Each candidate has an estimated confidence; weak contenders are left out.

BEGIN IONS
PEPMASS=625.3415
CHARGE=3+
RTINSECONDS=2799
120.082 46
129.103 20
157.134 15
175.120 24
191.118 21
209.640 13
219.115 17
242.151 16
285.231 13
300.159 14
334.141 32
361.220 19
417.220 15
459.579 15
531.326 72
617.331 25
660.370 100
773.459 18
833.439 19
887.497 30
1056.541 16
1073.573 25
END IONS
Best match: FADIAVALGENIEGLSVR
How sure: firm
Modifications: none; Theoretical neutral mass: 1872.9945 Da; Mass error: +4.3 ppm; Measured neutral mass: 1873.003 Da; Stretches of unproven order: F1-A2, I4-V6, A7-L8, G9-E10, G14-L15, S16-V17
Matched peaks:
120.082: imm. F
175.120: y1
191.118: a2
219.115: b2
242.151: internal AVA
300.159: internal ADI
334.141: b3
361.220: y3
531.326: y5
617.331: b6
660.370: y6
773.459: y7
887.497: y8
1056.541: y10-NH3
1073.573: y10

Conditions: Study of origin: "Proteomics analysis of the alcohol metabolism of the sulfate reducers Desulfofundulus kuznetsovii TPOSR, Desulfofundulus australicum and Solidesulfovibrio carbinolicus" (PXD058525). Sample details: material: cells; genotype: wild type; treatment: electron donor: methanol; dose: 20 mM; medium: sulfate basal medium with cobalt and vitamin B12; time: mid-exponential phase. Cleavage enzyme: trypsin. Mass spectrometer: Orbitrap Exploris 480. Fragmentation method: HCD.